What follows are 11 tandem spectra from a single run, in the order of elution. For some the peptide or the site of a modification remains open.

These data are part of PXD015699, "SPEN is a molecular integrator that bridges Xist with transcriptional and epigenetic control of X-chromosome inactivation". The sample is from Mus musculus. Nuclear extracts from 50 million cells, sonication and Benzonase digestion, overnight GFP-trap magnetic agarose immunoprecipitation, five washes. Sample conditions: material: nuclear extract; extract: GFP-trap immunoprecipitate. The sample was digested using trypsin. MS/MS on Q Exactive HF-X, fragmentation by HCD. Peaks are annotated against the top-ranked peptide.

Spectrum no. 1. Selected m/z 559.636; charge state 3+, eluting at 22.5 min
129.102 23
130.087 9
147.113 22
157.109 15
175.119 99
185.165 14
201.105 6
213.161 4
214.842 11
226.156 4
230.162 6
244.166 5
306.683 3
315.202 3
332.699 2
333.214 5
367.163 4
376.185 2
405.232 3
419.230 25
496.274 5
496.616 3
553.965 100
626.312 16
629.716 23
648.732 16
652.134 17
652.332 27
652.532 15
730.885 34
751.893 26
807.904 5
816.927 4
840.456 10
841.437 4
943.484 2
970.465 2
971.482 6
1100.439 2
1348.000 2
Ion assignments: nothing assigned
Proposed sequence: unknown

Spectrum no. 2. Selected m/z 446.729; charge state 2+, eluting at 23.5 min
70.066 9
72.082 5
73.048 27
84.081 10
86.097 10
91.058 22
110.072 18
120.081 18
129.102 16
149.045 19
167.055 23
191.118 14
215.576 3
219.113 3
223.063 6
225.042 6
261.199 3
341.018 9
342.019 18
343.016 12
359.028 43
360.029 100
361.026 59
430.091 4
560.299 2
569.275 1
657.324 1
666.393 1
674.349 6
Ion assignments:
Imm-P	70.07
Imm-K-NH3	84.08
Imm-F	120.08
y1-H2O	129.10
a2	191.12
b2	219.11
y5	560.30
y6-NH3	657.32
y6	674.35
Proposed sequence: AFNNPTTK - 55%; or none of these - 45%

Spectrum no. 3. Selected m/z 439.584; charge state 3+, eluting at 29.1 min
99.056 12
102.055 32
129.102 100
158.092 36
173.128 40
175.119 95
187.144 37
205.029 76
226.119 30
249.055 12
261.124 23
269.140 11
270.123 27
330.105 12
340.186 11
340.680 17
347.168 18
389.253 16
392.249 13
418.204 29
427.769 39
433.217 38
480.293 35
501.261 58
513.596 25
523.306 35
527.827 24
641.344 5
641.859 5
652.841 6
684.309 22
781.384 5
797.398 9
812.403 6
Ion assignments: nothing assigned
Proposed sequence: no reliable match

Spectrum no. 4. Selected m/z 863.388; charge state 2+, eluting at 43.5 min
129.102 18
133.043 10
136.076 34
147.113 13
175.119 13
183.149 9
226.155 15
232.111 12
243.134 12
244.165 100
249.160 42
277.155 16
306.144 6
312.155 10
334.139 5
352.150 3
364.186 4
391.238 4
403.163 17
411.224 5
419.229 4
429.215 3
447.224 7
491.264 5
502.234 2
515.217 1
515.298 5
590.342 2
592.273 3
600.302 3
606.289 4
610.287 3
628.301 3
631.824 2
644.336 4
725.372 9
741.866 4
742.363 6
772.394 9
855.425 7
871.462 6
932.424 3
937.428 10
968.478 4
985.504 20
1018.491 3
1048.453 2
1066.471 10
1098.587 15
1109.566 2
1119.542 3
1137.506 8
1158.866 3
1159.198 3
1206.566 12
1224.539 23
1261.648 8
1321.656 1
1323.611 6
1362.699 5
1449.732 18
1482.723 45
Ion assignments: nothing assigned
Proposed sequence: no reliable match

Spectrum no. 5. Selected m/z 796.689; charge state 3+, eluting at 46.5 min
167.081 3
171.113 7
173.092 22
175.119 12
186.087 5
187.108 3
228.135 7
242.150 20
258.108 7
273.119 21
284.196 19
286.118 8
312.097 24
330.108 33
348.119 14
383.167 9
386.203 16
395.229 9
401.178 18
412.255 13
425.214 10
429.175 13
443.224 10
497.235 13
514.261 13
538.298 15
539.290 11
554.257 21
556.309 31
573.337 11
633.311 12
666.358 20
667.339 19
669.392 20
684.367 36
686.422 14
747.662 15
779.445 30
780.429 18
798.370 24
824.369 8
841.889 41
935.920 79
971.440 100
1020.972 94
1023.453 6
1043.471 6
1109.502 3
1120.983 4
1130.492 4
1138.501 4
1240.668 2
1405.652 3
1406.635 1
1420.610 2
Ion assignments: nothing assigned
Proposed sequence: unidentified

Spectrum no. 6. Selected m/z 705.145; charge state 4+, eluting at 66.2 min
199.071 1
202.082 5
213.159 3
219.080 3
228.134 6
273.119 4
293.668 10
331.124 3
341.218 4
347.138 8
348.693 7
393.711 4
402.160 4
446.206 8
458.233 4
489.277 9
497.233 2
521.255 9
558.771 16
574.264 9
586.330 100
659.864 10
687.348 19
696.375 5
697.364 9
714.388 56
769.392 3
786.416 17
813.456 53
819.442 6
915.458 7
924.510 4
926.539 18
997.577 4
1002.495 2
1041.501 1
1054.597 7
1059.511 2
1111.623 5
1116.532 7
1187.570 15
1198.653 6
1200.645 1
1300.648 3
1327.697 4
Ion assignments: nothing assigned
Proposed sequence: no peptide assigned

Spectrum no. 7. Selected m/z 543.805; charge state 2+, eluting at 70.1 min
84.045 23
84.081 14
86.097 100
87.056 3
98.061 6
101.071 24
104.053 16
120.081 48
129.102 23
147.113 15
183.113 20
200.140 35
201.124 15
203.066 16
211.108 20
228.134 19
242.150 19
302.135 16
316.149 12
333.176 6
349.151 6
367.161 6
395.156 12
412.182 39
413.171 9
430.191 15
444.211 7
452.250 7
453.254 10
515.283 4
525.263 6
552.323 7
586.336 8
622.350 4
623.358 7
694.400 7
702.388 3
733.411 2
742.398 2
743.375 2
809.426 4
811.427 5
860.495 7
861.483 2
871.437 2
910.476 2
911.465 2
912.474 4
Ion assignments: nothing assigned
Proposed sequence: none found

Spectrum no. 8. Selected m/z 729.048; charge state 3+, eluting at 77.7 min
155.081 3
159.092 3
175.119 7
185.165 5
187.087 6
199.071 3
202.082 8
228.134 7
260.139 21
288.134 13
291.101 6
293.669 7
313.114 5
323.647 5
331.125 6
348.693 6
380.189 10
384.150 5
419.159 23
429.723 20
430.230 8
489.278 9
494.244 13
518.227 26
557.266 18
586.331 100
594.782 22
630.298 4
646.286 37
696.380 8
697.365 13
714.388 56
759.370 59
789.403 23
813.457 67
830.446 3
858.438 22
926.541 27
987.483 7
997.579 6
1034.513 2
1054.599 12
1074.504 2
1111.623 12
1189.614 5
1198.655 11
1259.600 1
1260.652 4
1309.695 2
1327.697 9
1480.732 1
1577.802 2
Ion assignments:
y1	175.12
b6	646.29
b7	759.37
a8	830.45
b8	858.44
y11	1327.70
Proposed sequence: M[Oxidation]NTSPVLVTVMLLFM[Oxidation]LGMR - 55%; or M[Oxidation]NTSPVLVTVM[Oxidation]LLFMLGMR - 20%; or M[Oxidation]NTSPVLVTVMLLFMLGM[Oxidation]R - 10%
The doubt is over which residue is modified.

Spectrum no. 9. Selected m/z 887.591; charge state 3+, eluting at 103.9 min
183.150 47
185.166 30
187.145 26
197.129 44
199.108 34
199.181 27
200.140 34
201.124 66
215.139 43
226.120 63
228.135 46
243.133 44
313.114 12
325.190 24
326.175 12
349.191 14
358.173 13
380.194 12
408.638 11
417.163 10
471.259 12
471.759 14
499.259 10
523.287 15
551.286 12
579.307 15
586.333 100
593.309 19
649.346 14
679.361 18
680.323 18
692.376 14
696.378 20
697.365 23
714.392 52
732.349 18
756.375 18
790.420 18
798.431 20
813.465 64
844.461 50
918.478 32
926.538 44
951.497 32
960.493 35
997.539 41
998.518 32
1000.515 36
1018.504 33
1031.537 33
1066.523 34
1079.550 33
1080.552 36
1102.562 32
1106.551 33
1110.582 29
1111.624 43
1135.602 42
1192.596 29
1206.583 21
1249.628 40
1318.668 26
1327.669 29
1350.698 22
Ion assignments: nothing assigned
Proposed sequence: no peptide assigned

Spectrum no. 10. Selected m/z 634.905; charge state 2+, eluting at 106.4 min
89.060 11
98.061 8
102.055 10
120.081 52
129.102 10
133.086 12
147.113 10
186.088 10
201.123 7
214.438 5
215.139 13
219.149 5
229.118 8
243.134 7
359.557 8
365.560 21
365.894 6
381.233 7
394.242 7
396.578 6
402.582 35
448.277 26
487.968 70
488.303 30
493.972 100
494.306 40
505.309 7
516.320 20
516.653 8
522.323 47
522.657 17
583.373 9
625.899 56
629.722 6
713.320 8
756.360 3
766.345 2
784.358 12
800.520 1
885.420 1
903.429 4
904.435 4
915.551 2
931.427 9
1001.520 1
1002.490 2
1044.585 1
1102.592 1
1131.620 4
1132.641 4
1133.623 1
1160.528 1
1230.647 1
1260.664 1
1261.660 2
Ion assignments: nothing assigned
Proposed sequence: no confident match

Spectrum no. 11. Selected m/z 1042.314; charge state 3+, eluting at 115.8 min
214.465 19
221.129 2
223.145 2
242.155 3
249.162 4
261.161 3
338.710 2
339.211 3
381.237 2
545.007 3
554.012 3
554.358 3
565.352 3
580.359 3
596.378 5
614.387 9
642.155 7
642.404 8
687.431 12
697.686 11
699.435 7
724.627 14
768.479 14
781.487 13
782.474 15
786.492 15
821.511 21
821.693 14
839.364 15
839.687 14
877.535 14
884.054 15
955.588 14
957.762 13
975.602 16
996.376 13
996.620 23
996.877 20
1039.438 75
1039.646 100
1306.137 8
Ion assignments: nothing assigned
Proposed sequence: no reliable match